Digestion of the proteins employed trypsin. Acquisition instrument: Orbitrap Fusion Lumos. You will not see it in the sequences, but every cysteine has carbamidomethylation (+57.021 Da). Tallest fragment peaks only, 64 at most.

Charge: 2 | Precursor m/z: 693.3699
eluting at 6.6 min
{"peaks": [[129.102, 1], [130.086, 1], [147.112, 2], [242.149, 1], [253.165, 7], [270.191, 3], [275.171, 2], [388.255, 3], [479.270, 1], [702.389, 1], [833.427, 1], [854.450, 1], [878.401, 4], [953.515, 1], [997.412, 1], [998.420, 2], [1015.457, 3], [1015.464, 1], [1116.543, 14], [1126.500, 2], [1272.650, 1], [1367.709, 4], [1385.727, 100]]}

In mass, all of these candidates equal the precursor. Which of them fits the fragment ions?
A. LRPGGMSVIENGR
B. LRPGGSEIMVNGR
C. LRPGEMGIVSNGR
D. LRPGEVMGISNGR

It's C: LRPGEMGIVSNGR.

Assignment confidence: near certain
Annotated peaks: 702.39 y_7+, 833.43 y_8+, 1116.54 y_11+, 1272.65 y_12+, 270.19 b_2+, 854.45 b_8+, 953.52 b_9+, 253.17 b_2-NH3+, 1385.73 prec+